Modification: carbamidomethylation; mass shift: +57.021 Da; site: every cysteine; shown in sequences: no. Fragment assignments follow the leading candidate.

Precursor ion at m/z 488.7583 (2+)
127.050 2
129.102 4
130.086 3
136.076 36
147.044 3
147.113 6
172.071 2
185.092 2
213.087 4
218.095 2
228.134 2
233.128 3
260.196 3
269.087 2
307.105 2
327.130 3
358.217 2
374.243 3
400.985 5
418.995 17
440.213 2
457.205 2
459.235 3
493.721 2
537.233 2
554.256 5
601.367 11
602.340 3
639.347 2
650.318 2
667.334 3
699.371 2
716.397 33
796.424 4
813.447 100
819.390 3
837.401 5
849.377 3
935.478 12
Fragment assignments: 147.113 -> y1, 260.196 -> y2, 374.243 -> y3, 601.367 -> y5, 716.397 -> y6, 813.447 -> y7, 129.102 -> y1-H2O, 130.086 -> y1-NH3, 699.371 -> y6-NH3, 796.424 -> y7-NH3, 233.128 -> a2, 185.092 -> PD-CO internal, 213.087 -> PD internal, 228.134 -> NL internal, 327.130 -> PDN internal, 440.213 -> PDNL internal, 457.205 -> DNLN internal, 554.256 -> PDNLN internal, 136.076 -> immonium Y
What it could be:
- YPDNLNLK (confident, 99%)
Elemental formula: C44H69N11O14
Precursor mass error: -0.5 ppm
Intensity explained: 75%
Cleavages seen: 6 of 7
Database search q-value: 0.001

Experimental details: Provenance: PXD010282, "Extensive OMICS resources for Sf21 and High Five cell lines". The study's record names Spodoptera frugiperda and Trichoplusia ni. Sample conditions: strain: High Five; material: cells; extract: tryptic peptides, high pH reversed-phase prefractionated; method: MaxQuant Andromeda peak list, HCD FTMS. The digest was prepared with trypsin. Processing: isotope clusters collapsed and converted to charge 1; other peaks left as measured.